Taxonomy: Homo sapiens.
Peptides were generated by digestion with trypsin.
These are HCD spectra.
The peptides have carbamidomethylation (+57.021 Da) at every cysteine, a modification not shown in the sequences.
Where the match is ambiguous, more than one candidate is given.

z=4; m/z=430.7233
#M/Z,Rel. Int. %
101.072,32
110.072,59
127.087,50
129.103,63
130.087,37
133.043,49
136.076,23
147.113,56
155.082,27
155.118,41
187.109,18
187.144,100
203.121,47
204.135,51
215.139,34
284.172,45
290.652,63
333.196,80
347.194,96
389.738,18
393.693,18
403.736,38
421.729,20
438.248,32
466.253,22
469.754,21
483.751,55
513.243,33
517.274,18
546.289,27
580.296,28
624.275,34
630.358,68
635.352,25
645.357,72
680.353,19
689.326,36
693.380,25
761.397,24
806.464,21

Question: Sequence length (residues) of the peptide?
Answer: Peptide length = 14 residues.

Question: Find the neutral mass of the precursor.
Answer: 1718.864 Da; that is (m/z − 1.00728) times 4.

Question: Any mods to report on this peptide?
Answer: None to report.

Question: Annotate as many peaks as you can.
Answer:
| m/z | ion |
|---|---|
| 147.113 | y1 |
| 284.172 | y2 |
| 513.243 | y4 |
| 466.253 | b4 |
| 580.296 | b5 |
| 290.652 | b5++ |
| 693.380 | b6 |
| 347.194 | b6++ |
| 806.464 | b7 |
| 403.736 | b7++ |
| 483.751 | b8++ |
| 129.103 | y1-H2O |
| 130.087 | y1-NH3 |
| 624.275 | y5-NH3 |
| 155.082 | b2-H2O |
| 101.072 | imm. Q |
| 110.072 | imm. H |
| 133.043 | imm. C(cam) |

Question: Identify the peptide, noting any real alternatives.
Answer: TARHNIICLQNDHK
Estimated confidence: very strong, 99%